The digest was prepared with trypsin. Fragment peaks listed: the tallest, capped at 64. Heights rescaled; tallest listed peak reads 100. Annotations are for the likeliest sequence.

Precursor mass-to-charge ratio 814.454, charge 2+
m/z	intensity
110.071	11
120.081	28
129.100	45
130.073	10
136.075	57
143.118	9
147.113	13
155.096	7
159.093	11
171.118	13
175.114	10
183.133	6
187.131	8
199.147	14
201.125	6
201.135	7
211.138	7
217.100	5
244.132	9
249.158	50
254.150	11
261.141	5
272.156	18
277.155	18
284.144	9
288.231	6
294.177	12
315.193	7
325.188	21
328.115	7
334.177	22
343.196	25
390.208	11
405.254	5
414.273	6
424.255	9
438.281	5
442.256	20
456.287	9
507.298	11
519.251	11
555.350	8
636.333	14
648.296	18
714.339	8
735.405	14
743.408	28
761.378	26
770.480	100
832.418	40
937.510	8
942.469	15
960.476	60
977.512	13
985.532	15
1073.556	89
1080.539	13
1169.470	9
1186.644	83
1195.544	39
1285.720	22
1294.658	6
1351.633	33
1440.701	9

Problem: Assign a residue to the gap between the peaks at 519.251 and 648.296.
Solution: The step is 129.045; glutamate (E) has residue mass 129.043 and matches it.

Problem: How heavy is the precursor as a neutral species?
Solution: Applying (m/z − 1.00728) × 2 yields 1626.893 Da.

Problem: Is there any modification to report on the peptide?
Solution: No, nothing to report.

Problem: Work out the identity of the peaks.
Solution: y4 390.21, y5 519.25, y6 648.30, y7 761.38, y8 832.42, y9 960.48, y10 1073.56, y11 1186.64, y12 1285.72, b3 272.16, b4 343.20, b6 555.35, y9-H2O 942.47, b3-H2O 254.15, b4-H2O 325.19, b5-H2O 424.26, a2 143.12

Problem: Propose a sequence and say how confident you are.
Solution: VATAVILQALEEGSAR
Match probability: 99%